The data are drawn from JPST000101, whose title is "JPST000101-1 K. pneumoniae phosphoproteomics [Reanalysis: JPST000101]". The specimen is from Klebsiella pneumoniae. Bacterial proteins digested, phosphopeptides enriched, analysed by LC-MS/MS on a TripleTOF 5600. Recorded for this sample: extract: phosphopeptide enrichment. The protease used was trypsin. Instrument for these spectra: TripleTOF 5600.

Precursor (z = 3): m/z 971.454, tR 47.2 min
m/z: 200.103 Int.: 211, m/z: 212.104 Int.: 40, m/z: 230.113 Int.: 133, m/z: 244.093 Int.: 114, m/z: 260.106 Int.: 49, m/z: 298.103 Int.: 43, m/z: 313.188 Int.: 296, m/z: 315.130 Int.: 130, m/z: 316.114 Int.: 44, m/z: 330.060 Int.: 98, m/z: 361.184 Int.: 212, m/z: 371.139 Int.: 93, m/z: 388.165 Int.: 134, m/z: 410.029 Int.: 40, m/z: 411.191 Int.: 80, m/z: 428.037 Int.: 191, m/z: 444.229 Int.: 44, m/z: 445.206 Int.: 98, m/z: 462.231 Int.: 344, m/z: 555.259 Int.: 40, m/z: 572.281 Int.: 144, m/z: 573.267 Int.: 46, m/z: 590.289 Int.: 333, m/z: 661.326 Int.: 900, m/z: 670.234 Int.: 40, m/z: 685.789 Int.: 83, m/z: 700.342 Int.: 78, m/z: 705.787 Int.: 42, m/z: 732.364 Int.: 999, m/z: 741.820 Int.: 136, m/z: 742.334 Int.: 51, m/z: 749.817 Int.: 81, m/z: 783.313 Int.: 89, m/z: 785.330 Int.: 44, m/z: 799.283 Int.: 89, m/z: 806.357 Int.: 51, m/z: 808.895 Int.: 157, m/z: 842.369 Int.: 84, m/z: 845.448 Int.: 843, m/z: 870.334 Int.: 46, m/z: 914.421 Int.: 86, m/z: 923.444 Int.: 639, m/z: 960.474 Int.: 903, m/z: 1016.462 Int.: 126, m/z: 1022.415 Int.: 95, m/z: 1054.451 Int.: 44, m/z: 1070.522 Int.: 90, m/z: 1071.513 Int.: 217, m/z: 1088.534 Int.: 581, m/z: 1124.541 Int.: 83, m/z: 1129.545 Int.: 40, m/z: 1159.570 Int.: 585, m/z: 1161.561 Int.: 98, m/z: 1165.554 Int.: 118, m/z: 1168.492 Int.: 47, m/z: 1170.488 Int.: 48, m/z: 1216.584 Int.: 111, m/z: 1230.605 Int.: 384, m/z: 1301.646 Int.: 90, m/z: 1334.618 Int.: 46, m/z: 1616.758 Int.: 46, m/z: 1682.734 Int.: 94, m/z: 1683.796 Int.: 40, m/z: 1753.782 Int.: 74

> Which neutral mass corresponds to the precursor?
From (m/z − 1.00728) × 3 we get 2911.340 Da.

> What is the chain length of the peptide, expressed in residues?
It has 27 residues.

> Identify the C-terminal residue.
Arginine (R)

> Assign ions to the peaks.
mz,ion
732.364,y7
960.474,y9
661.326,y6
845.448,y8
1159.570,y11
1088.534,y10
1230.605,y12
462.231,y4
590.289,y5
313.188,b3
1071.513,y10-NH3
361.184,y3
200.103,int AQ
572.281,b5
388.165,int QMQ
230.113,int QT
315.130,int AQD
244.093,int QD
445.206,y4-NH3
1682.734,b15
1070.522,y10-H2O
1301.646,y13
700.342,b6
1753.782,b16
806.357,b14++
260.106,int QM
573.267,y5-NH3
316.114,int DEA
444.229,b4
298.103,int DEA-H2O
212.104,int QT-H2O
555.259,b5-NH3

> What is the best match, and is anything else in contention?
* LAQMQQLSHQSDDEAAAQDLAAQTGER, 0.99

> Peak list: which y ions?
y3, y4, y5, y6, y7, y8, y9, y10, y11, y12 and y13.

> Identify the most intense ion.
m/z 732.364: y7, the last 7 residues (AAQTGER), charge 1+.

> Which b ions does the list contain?
b3, b4, b5, b6, b14, b15 and b16.